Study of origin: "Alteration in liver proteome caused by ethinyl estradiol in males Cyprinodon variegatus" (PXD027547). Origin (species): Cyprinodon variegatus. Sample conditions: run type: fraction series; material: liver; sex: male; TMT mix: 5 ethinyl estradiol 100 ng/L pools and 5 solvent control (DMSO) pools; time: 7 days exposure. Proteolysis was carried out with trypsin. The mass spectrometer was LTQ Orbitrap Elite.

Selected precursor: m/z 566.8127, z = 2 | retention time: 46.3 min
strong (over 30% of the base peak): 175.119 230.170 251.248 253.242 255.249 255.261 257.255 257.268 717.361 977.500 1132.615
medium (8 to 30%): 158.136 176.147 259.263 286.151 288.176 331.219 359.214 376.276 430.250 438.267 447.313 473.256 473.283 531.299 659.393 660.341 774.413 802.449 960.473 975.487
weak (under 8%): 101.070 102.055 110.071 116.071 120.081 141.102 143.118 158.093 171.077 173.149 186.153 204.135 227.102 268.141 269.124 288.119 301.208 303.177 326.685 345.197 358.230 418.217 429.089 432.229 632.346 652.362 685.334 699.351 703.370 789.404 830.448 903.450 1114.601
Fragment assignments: 175.119 is y1 +R, 303.177 is y2 +Q, 473.283 is y4 +GI, 703.370 is y6 +TE, 774.413 is y7 +A, 359.214 is b1 +(tmt)-E, 430.250 is b2 +A, 531.299 is b3 +T, 660.341 is b4 +E, 717.361 is b5 +G, 830.448 is b6 +I, 158.093 is y1-NH3, 286.151 is y2-NH3, 699.351 is b5-H2O, 331.219 is a1, 632.346 is a4, 802.449 is a6, 1132.615 is precursor, 288.119 is internal TEG, 101.070 is imm. Q, 102.055 is imm. E, 230.170 is intact tag
Peptide: (tmt)-EATEGIQR (confidence 0.99)
Mods: a TMT 6/10/11-plex tag on the N-terminus
Monoisotopic mass: 1131.6087 Da
Precursor error: +1.9 ppm
Bonds covered: 7 of 7
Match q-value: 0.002
Source protein: Stress-induced-phosphoprotein 1 (A0A3Q2DAR3)
Location: 463-470
Organism: Cyprinodon variegatus
Order taken from the database: none